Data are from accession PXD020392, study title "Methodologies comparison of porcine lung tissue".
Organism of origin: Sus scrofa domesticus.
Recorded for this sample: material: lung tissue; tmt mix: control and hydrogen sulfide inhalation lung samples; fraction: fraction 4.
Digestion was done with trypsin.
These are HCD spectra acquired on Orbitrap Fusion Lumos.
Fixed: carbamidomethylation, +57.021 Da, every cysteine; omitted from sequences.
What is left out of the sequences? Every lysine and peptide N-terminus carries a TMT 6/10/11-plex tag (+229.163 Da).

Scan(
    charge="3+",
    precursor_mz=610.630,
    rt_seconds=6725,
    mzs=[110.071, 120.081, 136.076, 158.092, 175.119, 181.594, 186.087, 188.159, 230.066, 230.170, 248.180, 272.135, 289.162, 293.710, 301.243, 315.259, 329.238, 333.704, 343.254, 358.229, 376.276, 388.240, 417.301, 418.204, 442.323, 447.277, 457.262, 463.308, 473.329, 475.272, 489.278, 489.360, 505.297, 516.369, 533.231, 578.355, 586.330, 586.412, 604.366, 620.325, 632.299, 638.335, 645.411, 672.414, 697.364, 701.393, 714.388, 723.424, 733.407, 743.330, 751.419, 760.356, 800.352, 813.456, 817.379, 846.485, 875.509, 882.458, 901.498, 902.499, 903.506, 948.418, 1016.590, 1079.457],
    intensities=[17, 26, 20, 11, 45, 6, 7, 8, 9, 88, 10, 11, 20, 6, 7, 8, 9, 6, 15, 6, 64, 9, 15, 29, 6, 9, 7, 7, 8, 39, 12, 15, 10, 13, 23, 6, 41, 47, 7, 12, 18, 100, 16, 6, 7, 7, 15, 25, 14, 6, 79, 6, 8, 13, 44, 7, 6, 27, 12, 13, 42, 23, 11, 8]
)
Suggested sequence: GTSYLMMGQVDENR (0.99)
Chemical formula: C73[13C]4H125N20[15N]O26S2
Theoretical neutral mass: 1828.8651 Da
Explained intensity: 56%
Measured neutral mass: 1828.868 Da
Order not fixed by the main ion series: G1-T2
Annotation:
175.12  y1
289.16  y2
418.20  y3
533.23  y4
632.30  y5
760.36  y6
817.38  y7
948.42  y8
1079.46  y9
388.24  b2
475.27  b3
638.34  b4
751.42  b5
882.46  b6
158.09  y1-NH3
272.14  y2-NH3
743.33  y6-NH3
800.35  y7-NH3
457.26  b3-H2O
620.33  b4-H2O
733.41  b5-H2O
447.28  a3
723.42  a5
186.09  internal GQ
136.08  Imm-Y
230.17  cleaved tag